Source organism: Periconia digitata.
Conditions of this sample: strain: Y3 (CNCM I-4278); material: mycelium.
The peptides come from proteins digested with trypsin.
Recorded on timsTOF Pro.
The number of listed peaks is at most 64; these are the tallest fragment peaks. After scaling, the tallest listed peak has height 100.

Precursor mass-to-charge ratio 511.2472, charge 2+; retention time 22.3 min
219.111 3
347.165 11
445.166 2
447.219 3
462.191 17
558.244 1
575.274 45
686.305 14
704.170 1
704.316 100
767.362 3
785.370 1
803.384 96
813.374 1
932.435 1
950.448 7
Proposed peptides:
1. AFVELDGDR | confident
Elemental formula: C44H68N12O16 | Calculated monoisotopic mass: 1020.4876 Da | Error: -7.6 ppm | Share of listed intensity explained: 98% | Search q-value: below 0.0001 | Protein: Hyaluronan/mRNA-binding protein domain-containing protein (PDIGIT_LOCUS6114, A0A9W4XIP1) | Protein's organism: Periconia digitata | Observed mass: 1020.480 Da | Order taken from the database: G7-R9
Peak identities: 219.111 b2, 347.165 y3, 445.166 y4-NH3, 447.219 b4, 462.191 y4, 558.244 y5-NH3, 575.274 y5, 686.305 y6-H2O, 704.316 y6, 785.370 y7-H2O, 803.384 y7, 932.435 y8-H2O, 950.448 y8